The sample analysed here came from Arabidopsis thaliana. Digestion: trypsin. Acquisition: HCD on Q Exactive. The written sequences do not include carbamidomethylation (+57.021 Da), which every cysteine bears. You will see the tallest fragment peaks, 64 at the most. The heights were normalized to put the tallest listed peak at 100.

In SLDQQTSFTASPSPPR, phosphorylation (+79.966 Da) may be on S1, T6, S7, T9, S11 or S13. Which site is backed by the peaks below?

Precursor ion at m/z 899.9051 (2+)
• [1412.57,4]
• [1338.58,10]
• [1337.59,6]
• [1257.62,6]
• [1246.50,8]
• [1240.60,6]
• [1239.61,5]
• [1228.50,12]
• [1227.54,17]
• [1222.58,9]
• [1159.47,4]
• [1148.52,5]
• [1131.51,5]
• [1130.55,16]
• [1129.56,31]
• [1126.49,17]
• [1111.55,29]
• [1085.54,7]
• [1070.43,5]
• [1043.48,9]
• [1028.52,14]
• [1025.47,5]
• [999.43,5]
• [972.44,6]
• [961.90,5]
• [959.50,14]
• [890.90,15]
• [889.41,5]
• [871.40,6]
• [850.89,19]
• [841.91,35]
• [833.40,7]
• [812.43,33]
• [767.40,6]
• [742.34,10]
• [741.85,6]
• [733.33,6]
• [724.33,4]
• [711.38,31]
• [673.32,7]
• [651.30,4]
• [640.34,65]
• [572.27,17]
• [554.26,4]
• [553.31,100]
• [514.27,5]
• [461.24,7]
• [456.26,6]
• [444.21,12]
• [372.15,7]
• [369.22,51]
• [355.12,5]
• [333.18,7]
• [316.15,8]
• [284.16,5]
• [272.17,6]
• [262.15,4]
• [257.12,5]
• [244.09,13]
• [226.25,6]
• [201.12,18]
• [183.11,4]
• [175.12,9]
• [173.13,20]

b6 at 673.32 and y10 at 1126.49 will fit S7 but will not fit T6. On the basis of y8 at 812.43 and y9 at 959.50, the site that fits is S7, not T9. Ion(s) y6 at 640.34, y7 at 711.38 and y8 at 812.43: match for S7, no match for S11. S7 carries the modification: SLDQQTS[Phospho]FTASPSPPR.

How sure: confident, 99%
Peak identities: 173.13 (a2), 175.12 (y1), 183.11 (b2-H2O), 201.12 (b2), 244.09 (internal DQ), 257.12 (internal QQ), 272.17 (y2), 316.15 (b3), 369.22 (y3), 372.15 (internal DQQ), 444.21 (b4), 456.26 (y4), 553.31 (y5), 554.26 (b5-H2O), 572.27 (b5), 640.34 (y6), 673.32 (b6), 711.38 (y7), 733.33 (y13-H2O++), 812.43 (y8), 889.41 (b8-H3PO4), 890.90 (p-H2O++), 959.50 (y9), 1028.52 (y10-H3PO4), 1126.49 (y10), 1129.56 (y11-H3PO4), 1148.52 (b11-H3PO4), 1159.47 (b10), 1227.54 (y11), 1228.50 (b11-H2O), 1246.50 (b11), 1257.62 (y12-H3PO4), 1337.59 (y12-H2O), 1338.58 (y12-NH3), 1412.57 (b13-H2O)